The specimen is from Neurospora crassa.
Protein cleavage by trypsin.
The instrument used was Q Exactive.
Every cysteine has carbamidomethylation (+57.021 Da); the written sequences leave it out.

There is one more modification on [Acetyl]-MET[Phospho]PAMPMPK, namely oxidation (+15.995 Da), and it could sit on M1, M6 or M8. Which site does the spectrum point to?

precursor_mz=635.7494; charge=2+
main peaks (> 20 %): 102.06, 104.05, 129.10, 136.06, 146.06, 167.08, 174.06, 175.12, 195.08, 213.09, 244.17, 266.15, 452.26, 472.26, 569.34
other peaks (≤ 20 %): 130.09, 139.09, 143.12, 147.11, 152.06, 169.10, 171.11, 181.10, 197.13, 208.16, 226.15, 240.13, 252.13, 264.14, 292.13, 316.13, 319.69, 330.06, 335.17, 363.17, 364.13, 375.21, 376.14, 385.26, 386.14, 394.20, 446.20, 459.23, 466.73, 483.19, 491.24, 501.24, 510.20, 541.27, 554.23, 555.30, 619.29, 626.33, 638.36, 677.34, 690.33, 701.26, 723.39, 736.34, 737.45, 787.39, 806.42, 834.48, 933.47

Ion(s) y3 at 375.21 and y4 at 472.26: match for M6, no match for M8. Fits M6, not M1: b1 at 174.06, y7++ at 394.20 and y7 at 787.39. Answer: M6 ([Acetyl]-MET[Phospho]PAM[Oxidation]PMPK).

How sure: near certain, 99%
Identified fragments: 244.17 [y2]; 146.06 [a1]; 472.26 [y4]; 102.06 [immonium E]; 104.05 [immonium M]; 174.06 [b1]; 129.10 [y1-H2O]; 147.11 [y1]; 723.39 [y7-CH4SO]; 226.15 [y2-H2O]; 787.39 [y7]; 316.13 [PAM[Oxidation] internal]; 386.14 [b3-H3PO4]; 394.20 [y7++]; 690.33 [y6]; 555.30 [y5-CH4SO]; 701.26 [b6-H3PO4]; 483.19 [b4-H3PO4]; 554.23 [b5-H3PO4]; 619.29 [y5]; 130.09 [y1-NH3]; 376.14 [M[Oxidation]PM internal]; 626.33 [y6-CH4SO]; 375.21 [y3]